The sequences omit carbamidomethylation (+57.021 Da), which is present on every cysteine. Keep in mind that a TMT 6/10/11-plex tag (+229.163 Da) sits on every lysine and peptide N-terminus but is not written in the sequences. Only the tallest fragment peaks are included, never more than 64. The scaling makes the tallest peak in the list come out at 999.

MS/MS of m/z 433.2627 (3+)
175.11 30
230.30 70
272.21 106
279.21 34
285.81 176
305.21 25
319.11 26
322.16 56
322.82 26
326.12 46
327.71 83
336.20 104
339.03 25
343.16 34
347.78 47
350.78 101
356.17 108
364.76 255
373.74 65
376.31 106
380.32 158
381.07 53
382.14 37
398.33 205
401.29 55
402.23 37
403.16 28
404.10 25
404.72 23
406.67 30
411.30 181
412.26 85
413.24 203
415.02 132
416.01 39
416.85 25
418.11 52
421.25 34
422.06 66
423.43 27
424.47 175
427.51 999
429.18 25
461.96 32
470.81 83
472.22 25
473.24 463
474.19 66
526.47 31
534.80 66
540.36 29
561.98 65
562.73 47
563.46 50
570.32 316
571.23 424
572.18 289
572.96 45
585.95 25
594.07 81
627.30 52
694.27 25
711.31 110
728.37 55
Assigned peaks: 427.51 = prec-H2O+++, 473.24 = y2, 570.32 = y3, 364.76 = b5++, 413.24 = b6++, 285.81 = y3++, 376.31 = y1, 336.20 = b4++, 474.19 = y2 13C, 728.37 = b5, 627.30 = y4
Call: RGNNGPPK
Posterior probability: 99%
Not ruled out: none
Modifications: only the fixed ones; Elemental formula: C50[13C]8H98N16[15N]2O15; Calculated monoisotopic mass: 1296.7668 Da; Mass error: -0.4 ppm; Explained intensity: 42%; Bonds covered: 4 of 7; From protein: Protein PRRC2C (Prrc2c, Q3TLH4); Position in protein: 1528-1535; Measured neutral mass: 1296.766 Da; Stretches of unproven order: R1-N4

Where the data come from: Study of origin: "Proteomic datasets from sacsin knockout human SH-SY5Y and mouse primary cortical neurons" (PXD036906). Sample species: Mus musculus. Digest: trypsin. Fragmentation | CID. Fragments were measured at unit resolution, so match them within 0.5 m/z.